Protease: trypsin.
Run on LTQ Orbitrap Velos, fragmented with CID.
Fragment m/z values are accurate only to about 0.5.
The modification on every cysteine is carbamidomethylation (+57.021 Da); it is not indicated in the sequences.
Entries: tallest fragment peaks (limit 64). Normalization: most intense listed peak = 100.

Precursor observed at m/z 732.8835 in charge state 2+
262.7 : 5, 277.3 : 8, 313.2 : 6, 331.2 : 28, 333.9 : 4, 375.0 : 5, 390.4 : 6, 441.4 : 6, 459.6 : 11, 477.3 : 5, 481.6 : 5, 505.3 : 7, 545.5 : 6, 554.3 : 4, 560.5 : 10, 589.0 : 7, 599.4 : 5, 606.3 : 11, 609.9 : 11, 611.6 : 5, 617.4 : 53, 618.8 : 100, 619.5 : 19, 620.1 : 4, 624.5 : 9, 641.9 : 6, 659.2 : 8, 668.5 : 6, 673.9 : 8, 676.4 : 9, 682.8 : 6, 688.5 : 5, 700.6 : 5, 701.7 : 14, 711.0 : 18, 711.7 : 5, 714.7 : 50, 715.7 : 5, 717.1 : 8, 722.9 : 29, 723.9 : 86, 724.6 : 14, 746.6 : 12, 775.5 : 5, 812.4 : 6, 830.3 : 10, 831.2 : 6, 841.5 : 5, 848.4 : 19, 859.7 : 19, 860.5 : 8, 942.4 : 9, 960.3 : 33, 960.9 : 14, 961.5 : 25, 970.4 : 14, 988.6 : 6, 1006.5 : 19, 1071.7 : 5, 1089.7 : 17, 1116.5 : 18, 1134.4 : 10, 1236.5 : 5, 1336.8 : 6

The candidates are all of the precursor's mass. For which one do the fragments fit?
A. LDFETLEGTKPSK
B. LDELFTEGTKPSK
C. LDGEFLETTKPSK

A, peptide LDFETLEGTKPSK.

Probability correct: 99%
Explained peaks:
y_3 331.2
y_4 459.6
y_5 560.5
y_6 617.4
y_7 746.6
y_8 859.7
y_9 960.3
y_10 1089.7
y_10++ 545.5
y_11 1236.5
y_11++ 618.8
y_12++ 676.4
b_4 505.3
b_5 606.3
b_7 848.4
b_9 1006.5
b_10 1134.4
y_3-H2O 313.2
y_4-H2O 441.4
y_6-H2O 599.4
y_8-H2O 841.5
y_10-H2O 1071.7
y_11-H2O++ 609.9
b_7-H2O 830.3
b_9-H2O 988.6
b_10-H2O 1116.5
a_4 477.3
precursor-H2O++ 723.9
b_7-H2O iso1 831.2